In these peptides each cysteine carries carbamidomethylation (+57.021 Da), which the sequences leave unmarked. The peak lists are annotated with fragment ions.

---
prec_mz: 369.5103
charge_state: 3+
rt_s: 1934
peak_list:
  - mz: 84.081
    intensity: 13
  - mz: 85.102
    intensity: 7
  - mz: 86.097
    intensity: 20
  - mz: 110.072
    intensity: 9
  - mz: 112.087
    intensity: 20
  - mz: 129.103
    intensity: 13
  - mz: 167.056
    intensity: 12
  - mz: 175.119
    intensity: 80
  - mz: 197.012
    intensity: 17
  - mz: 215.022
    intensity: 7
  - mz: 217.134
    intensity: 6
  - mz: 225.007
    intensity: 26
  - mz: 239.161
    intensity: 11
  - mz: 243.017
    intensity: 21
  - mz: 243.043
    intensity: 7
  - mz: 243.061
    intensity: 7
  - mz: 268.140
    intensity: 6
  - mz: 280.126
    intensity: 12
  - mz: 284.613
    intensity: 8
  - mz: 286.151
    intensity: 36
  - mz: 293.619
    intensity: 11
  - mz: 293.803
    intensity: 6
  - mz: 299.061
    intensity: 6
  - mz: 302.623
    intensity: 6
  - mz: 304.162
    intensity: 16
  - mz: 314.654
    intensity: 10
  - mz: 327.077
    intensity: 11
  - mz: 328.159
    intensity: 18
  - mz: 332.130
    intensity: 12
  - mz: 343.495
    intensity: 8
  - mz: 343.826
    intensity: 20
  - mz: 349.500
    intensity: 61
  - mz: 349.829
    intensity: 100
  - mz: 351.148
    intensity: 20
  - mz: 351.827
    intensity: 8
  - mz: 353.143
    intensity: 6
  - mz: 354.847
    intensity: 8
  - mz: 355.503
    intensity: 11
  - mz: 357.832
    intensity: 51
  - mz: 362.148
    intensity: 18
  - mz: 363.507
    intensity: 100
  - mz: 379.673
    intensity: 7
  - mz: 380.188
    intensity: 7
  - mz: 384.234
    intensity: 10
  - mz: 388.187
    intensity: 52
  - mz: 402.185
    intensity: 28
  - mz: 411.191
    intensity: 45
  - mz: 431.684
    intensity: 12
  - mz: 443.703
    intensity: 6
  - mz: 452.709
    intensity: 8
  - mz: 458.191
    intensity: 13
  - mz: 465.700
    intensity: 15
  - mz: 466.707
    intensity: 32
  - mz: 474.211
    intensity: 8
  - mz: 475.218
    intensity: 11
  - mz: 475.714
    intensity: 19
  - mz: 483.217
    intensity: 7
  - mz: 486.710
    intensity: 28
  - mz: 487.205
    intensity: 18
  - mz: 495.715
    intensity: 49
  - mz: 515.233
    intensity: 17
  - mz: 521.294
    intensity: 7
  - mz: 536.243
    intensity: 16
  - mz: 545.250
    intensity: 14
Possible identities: not identified
Neutral mass: 1105.509 Da

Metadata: The study covers Homo sapiens and Mus musculus. The digestion used trypsin. The instrument was Q Exactive.